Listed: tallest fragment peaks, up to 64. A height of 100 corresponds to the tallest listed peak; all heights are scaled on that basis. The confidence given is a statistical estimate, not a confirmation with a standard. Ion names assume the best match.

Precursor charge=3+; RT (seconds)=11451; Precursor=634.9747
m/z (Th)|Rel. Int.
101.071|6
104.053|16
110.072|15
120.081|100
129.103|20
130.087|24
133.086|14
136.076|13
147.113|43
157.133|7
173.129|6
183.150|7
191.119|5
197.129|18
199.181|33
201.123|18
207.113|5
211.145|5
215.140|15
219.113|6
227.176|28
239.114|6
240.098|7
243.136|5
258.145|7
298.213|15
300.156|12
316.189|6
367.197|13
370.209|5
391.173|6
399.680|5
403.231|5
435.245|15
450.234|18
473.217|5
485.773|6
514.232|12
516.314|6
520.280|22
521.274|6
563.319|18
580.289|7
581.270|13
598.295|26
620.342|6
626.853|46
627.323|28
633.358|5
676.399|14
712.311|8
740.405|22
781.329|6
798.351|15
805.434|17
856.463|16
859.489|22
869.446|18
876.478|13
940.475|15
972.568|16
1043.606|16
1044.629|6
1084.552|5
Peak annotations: a1 at 101.07, immonium M at 104.05, immonium F at 120.08, y1-H2O at 129.10, y1-NH3 at 130.09, immonium Y at 136.08, y1 at 147.11, int(FA-CO) at 191.12, int(II-CO) at 199.18, int(EI-CO) at 215.14, int(FA) at 219.11, int(II) at 227.18, b2-H2O at 239.11, b2-NH3 at 240.10, int(EI) at 243.14, y3 at 367.20, b3 at 370.21, y4-CH4SO at 450.23, int(LNNM) at 473.22, y4 at 514.23, y5-CH4SO at 563.32, b5-H2O at 580.29, b5-NH3 at 581.27, b5 at 598.30, y5 at 627.32, b6-NH3 at 712.31, y6 at 740.41, b7-H2O at 798.35, y7 at 869.45, y8-CH4SO at 876.48, y8 at 940.48
Hits:
* QQLNNMSFAEIIM[+15.9949]GYK, 0.99
Modifications: oxidation on M13
Elemental formula: C83H131N21O26S2
Calculated monoisotopic mass: 1901.9016 Da
Precursor error: +0.4 ppm
Bond coverage: 9 of 15
Protein match: Signal transducer and activator of transcription 3 (STAT3, P40763)
Observed mass: 1901.902 Da
Order not fixed by the main ion series: Q1-L3, M6-F8, G14-Y15

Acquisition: The analysed material came from Homo sapiens. Recorded for this sample: method: Q Exactive, LC-MS/MS. Protein digestion was performed with trypsin. Fragmentation method: HCD.